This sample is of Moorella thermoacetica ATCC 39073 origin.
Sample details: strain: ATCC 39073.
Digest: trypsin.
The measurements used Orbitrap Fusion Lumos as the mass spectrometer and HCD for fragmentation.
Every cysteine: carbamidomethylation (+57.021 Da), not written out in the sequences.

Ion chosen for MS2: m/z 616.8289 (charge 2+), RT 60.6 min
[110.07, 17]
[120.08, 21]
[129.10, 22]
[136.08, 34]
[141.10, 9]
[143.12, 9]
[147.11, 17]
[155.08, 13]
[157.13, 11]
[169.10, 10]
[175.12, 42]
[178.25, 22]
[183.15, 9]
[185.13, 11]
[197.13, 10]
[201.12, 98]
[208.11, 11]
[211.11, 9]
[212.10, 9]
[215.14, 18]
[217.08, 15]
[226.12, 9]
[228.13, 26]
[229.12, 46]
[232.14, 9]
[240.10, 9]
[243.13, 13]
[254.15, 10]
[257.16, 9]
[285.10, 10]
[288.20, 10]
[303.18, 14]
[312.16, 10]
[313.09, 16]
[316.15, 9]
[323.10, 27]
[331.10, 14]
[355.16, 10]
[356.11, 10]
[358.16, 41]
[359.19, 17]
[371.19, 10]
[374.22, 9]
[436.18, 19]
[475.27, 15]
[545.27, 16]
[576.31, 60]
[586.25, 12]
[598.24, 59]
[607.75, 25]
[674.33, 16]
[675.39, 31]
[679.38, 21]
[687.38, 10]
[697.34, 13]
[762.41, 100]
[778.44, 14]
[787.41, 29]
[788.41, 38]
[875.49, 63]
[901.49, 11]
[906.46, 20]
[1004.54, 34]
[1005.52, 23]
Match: DLELSVTTAAGR [very strong]
Chemical formula: C51H89N15O20
Backbone bonds with an ion: 10 of 11
Precursor neutral mass: 1231.643 Da
Order not shown by the fragments: D1-L2
What each peak is:
* 175.12 = y1
* 232.14 = y2
* 303.18 = y3
* 374.22 = y4
* 475.27 = y5
* 576.31 = y6
* 675.39 = y7
* 762.41 = y8
* 875.49 = y9
* 1004.54 = y10
* 229.12 = b2
* 358.16 = b3
* 211.11 = b2-H2O
* 201.12 = a2
* 215.14 = internal-LE-CO
* 243.13 = internal-LE